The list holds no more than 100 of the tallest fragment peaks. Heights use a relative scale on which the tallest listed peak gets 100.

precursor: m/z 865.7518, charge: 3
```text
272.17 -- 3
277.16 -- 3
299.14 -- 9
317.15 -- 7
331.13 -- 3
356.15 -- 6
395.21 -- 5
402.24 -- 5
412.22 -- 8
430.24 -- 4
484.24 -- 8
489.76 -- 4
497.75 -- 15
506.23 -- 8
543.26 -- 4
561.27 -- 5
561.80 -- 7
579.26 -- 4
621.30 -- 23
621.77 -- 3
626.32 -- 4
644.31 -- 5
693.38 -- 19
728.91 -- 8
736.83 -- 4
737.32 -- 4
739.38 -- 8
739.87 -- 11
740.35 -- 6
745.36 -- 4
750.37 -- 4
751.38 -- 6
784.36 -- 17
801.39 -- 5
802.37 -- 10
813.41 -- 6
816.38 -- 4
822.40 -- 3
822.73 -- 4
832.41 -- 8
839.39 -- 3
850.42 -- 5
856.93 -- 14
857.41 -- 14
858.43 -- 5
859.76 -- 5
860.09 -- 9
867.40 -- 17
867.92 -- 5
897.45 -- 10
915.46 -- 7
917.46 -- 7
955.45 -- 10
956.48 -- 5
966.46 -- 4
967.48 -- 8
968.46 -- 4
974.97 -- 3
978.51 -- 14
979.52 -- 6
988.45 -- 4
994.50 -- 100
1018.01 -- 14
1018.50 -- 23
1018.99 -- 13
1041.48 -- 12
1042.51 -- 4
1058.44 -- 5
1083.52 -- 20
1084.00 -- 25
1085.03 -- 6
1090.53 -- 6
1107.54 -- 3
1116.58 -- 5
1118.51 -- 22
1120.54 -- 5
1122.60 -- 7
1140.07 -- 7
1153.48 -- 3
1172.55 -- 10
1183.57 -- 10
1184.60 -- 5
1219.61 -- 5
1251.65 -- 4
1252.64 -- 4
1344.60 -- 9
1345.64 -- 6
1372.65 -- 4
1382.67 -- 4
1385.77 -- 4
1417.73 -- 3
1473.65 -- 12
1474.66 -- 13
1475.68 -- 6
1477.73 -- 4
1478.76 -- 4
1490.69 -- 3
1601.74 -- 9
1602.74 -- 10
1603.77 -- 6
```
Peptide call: unidentified

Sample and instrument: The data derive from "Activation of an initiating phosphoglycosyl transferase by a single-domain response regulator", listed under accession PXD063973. Species of origin: Myxococcus xanthus DK 1622. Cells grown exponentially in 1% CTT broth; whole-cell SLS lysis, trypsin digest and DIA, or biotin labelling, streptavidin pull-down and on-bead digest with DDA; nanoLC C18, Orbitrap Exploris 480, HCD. Sample conditions: strain: DK1622 background; material: cells. Digestion was done with trypsin. Measured on Orbitrap Exploris 480 (HCD).